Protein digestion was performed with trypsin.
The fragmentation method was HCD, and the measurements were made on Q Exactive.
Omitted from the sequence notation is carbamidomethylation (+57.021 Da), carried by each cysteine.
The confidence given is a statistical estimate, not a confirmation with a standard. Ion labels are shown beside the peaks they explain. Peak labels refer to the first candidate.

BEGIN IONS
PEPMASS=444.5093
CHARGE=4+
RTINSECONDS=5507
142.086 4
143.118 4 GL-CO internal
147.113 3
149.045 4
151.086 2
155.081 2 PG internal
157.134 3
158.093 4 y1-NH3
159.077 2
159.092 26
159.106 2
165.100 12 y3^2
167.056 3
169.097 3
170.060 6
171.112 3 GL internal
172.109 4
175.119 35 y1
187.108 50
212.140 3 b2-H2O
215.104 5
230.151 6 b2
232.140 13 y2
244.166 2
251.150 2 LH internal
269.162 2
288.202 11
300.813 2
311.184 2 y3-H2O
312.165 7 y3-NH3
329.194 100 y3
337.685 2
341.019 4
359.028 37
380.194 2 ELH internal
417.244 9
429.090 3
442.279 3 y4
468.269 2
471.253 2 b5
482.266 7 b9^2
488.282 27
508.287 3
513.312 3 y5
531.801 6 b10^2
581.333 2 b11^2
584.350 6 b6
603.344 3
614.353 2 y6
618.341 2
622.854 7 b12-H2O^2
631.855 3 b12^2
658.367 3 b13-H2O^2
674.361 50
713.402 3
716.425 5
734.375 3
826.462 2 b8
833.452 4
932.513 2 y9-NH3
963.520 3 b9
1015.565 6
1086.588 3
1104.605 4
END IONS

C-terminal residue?
Arginine [R].

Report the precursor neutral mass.
With 1.00728 as the proton mass, (m/z − 1.00728) × 4 = 1774.008 Da.

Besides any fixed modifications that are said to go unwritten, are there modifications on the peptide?
Modifications to report: none.

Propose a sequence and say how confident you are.
- KTPSGLELHVVTALPGR, probability 0.99